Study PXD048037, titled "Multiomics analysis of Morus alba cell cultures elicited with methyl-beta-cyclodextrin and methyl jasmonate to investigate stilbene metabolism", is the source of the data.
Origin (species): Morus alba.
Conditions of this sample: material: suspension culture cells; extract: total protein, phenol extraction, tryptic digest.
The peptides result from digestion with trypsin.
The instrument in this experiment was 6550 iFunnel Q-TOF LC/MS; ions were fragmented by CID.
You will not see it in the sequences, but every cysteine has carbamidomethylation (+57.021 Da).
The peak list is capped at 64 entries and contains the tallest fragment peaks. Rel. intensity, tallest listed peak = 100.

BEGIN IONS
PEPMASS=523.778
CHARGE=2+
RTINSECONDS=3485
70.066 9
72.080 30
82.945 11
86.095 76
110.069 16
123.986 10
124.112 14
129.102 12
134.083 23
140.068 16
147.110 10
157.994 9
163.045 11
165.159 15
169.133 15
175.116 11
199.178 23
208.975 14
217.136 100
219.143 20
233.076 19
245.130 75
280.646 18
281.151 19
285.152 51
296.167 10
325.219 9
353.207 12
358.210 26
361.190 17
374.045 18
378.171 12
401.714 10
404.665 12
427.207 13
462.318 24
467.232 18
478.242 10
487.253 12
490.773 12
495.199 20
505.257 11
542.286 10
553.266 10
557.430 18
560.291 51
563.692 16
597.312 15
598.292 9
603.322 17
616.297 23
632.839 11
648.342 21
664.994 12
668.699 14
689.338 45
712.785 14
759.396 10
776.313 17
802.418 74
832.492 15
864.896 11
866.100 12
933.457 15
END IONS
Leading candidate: LMIEQAWR (98%)
Mods: none
Explained intensity: 44%
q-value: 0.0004
Protein: Trihelix transcription factor GT-3b (L484_022721, W9SMK5)
Residues: 255-262
Fragment ions: 86.095 imm L/I, 175.116 y1, 217.136 a2, 245.130 b2, 280.646 y4++, 358.210 b3, 361.190 y2, 401.714 y6++, 467.232 y7++, 487.253 b4, 560.291 y4, 597.312 b5-H2O, 598.292 b5-NH3, 689.338 y5, 802.418 y6, 933.457 y7